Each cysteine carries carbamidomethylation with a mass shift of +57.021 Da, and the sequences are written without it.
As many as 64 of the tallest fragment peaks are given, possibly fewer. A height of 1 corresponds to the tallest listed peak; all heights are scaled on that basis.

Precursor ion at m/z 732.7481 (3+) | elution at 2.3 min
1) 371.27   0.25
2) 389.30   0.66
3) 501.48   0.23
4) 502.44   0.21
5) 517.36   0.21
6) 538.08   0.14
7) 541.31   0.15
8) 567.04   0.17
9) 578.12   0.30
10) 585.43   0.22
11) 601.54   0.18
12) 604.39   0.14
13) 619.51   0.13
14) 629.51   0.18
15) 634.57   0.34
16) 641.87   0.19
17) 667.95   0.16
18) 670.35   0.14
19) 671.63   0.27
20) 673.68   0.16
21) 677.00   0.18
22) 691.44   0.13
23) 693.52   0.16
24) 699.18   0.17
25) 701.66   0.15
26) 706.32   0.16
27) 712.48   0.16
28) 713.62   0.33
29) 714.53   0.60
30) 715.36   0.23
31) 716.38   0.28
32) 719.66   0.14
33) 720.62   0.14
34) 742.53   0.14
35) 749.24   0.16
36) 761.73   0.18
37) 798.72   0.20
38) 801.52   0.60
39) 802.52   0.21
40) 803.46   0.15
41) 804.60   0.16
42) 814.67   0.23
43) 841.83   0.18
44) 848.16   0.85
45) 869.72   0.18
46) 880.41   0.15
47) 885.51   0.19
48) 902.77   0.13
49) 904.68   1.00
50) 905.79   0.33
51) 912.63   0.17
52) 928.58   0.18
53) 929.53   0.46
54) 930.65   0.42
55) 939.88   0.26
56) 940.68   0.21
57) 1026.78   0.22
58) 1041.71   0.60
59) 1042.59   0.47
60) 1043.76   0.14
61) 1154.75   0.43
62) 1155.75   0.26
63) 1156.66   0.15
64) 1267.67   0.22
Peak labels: y3+ 389.30, y5+ 601.54, y7+ 801.52, y8+ 929.53, y12++ 670.35, b6+ 629.51, b7+ 742.53, b9+ 928.58, b10+ 1041.71, b11+ 1154.75, b11++ 578.12, b12+ 1267.67, b12++ 634.57, b15++ 798.72, b16++ 848.16, b17++ 904.68, y3-H2O+ 371.27, y6-H2O+ 712.48, y8-NH3+ 912.63, y7+ isotope 802.52
Likeliest peptide: TGIDELLDAILLQAEVLELK
Estimated probability: 99%
Mods: none | Chemical formula: C99H170N22O33 | Theoretical neutral mass: 2195.2301 Da | Precursor mass error: -3.5 ppm | Intensity explained: 44% | Neutral mass: 2195.222 Da | Peptide ends: one end was not made by the enzyme | Stretches of unproven order: T1-L6, A14-E15, E18-K20

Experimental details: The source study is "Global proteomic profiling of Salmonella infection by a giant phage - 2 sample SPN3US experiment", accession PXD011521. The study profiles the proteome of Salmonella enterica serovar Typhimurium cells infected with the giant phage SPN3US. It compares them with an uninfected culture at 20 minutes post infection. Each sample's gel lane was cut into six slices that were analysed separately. Protease for the digest: trypsin. Source instrument: LTQ Orbitrap Velos. Expect fragment mass errors of up to 0.5 m/z.